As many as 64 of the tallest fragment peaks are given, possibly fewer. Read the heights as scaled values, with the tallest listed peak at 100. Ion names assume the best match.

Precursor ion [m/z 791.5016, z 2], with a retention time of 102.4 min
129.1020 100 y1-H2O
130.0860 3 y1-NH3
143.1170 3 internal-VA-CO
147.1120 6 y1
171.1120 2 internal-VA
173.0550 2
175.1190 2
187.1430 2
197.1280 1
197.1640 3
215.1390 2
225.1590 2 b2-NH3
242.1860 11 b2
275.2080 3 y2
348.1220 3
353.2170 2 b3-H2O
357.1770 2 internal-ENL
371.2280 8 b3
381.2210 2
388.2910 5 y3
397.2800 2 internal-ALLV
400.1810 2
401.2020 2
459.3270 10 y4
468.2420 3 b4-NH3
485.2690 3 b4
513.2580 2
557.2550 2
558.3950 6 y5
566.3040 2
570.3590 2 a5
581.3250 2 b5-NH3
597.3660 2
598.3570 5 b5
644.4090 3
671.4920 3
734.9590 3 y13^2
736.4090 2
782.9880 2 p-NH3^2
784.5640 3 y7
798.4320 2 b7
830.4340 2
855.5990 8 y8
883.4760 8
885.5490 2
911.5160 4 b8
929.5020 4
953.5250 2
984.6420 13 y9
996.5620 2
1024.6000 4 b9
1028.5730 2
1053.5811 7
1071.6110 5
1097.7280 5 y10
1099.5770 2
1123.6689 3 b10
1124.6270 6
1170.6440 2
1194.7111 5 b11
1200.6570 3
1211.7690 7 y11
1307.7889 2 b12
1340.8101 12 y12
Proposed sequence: LKENLEALLVALKK (high)
Formula: C73H132N18O20
Share of listed intensity explained: 76%
Backbone bonds with an ion: 13 of 13
From protein: Large ribosomal subunit protein uL1 (rplA, P0A7L2)
Observed mass: 1580.989 Da
Stretches of unproven order: none

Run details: Recorded for this sample: material: cell-free expression reaction (PURE system); time: 16 h at 37 °C; extract: tryptic digest. The proteins underwent trypsin digestion. The measurements were made on Q Exactive.